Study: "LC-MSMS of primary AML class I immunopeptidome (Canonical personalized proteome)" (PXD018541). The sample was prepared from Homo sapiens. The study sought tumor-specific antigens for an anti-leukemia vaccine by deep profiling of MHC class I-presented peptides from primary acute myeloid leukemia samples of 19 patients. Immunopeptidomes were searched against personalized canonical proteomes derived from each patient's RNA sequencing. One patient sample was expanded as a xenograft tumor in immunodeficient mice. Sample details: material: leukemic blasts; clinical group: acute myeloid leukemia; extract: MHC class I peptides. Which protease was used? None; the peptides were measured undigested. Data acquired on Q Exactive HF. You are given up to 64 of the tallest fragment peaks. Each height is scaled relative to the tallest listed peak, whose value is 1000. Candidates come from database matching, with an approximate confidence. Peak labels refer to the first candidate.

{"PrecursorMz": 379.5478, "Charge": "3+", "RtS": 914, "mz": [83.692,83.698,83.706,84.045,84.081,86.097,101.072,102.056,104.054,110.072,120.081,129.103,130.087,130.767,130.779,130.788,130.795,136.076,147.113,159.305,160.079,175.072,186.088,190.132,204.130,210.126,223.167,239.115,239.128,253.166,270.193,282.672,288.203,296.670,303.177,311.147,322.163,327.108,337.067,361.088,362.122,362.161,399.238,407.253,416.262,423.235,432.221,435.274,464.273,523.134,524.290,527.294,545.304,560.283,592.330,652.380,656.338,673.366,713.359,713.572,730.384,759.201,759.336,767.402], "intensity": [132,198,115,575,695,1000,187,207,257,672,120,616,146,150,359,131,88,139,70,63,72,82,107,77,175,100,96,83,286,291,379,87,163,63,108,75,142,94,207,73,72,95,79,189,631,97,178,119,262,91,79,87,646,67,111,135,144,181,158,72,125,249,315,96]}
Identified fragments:
84.045,imm(E-H2O)
86.097,imm(L/I)
101.072,imm(Q)
102.056,imm(E)
110.072,imm(H)
204.130,b3²⁺
253.166,b2-NH3
270.193,b2
296.670,b5²⁺
303.177,y2
399.238,y3-NH3
407.253,b3
416.262,y3
527.294,y4-H2O
545.304,y4
592.330,b5
713.359,y6-NH3
730.384,y6
Candidates:
  RIHNAELQR | near certain
Modified residues: none; Elemental formula: C47H81N19O14; Calculated mass: 1135.6210 Da; Error: +0.5 ppm; Explained intensity: 44%; Source protein: Aspartate--tRNA ligase, mitochondrial (DARS2, Q6PI48); Order taken from the database: R1-I2, N4-A5, Q8-R9